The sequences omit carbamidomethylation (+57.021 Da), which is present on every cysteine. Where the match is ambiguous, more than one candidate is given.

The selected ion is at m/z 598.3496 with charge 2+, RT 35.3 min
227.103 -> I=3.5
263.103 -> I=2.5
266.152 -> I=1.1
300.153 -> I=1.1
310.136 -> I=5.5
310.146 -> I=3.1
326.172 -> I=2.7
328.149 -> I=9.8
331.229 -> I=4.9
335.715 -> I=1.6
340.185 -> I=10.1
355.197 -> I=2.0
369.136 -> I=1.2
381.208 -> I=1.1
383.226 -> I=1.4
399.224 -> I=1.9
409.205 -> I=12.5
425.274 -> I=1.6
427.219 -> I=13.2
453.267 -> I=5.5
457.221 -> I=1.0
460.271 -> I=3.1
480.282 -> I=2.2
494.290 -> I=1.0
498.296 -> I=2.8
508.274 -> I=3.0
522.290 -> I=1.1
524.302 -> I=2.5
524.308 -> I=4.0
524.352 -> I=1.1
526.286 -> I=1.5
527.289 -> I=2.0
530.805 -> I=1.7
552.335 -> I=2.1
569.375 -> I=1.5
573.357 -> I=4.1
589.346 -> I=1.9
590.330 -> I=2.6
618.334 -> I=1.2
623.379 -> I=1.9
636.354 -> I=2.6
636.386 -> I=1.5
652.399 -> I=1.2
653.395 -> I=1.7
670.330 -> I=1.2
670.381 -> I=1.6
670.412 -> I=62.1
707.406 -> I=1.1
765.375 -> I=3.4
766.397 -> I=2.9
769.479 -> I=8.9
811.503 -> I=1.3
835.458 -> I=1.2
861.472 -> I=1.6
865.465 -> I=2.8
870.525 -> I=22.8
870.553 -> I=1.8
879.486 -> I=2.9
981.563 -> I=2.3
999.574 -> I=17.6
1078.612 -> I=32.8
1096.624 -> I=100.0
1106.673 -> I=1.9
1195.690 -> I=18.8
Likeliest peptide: VPETVPLEIAK
Estimated confidence: near certain, 99%
Modified residues: none
Share of listed intensity explained: 85%
Bonds covered: 8 of 10
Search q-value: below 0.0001
From protein: NAD(P)H dehydrogenase (quinone) (CCNA_00833, B8H1H5)
Residues: 38-48
Observed mass: 1194.685 Da
What each peak is: y10 1096.624; y6 670.412; y10-H2O 1078.612; y8 870.525; precursor 1195.690; y9 999.574; b4 427.219; b4-H2O 409.205; int(PLE) 340.185; int(PET) 328.149; y7 769.479; int(PLEI) 453.267; int(PET-H2O) 310.136; y3 331.229; y5 573.357; int(PLEIA) 524.308; int(PE) 227.103; y4 460.271; b5-H2O 508.274; b8 865.465; b3 326.172; y9-H2O 981.563; a4 399.224; precursor-H2O^2 589.346; y6-NH3 653.395; y6^2 335.715; b5 526.286; y6-H2O 652.399

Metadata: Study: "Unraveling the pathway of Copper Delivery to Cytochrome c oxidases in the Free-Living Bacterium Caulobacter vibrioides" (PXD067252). Sample source (organism): Caulobacter vibrioides NA1000. The proteins underwent trypsin digestion. Acquired on timsTOF Pro.